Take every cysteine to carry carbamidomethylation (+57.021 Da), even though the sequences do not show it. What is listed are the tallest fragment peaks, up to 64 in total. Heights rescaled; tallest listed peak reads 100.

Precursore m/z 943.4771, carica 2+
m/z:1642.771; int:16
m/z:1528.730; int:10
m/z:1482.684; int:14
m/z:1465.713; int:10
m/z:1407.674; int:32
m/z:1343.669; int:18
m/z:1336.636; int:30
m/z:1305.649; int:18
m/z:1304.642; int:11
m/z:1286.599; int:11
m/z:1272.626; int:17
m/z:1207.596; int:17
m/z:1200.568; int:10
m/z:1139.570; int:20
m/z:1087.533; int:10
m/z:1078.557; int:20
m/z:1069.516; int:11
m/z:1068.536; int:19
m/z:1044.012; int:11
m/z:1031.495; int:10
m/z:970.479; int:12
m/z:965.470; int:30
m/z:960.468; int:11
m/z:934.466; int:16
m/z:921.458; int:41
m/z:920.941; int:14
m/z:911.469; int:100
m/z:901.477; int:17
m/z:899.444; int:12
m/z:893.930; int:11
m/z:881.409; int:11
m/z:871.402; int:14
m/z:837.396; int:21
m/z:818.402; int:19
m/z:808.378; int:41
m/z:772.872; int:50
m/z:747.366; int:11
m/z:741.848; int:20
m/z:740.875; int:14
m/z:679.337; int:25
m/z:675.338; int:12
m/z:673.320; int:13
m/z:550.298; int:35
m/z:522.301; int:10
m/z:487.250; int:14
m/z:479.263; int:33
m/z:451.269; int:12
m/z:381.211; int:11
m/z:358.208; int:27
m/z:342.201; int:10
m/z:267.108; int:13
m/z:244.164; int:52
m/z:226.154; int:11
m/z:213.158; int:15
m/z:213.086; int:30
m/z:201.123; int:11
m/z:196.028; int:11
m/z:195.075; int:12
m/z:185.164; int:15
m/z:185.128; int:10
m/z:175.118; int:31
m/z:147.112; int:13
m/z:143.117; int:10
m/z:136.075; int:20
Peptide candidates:
  VLEHAEEIFAM(ox)IENPK (fairly high)
PTMs: oxidation on M11
Formula: C84H132N20O27S
Error: +5.6 ppm
Matched intensity: 68%
Cleavages seen: 15 of 15
Neutral mass: 1884.940 Da
Stretches of unproven order: none
Matched peaks: 147.11 y1, 185.16 a2, 213.16 b2, 226.15 y2-H2O, 244.16 y2, 267.11 internal EH, 342.20 b3, 358.21 y3, 479.26 b4, 487.25 y4, 522.30 a5, 550.30 b5, 679.34 b6, 740.88 y13-CH4SO++, 747.37 y6, 772.87 y13++, 808.38 b7, 818.40 y7, 837.40 y14++, 893.93 y15++, 901.48 y8-CH4SO, 911.47 precursor-CH4SO++, 921.46 b8, 934.47 precursor-H2O++, 965.47 y8, 1068.54 b9, 1078.56 y9, 1139.57 b10, 1207.60 y10, 1286.60 b11, 1336.64 y11, 1343.67 y12-CH4SO, 1407.67 y12, 1528.73 b13, 1642.77 b14

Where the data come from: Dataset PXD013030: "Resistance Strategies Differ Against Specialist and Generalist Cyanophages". Experimental condition: organism: Synechococcus; treatment: cyanophage infection. Protease for the digest: trypsin. Measured on Q Exactive (HCD).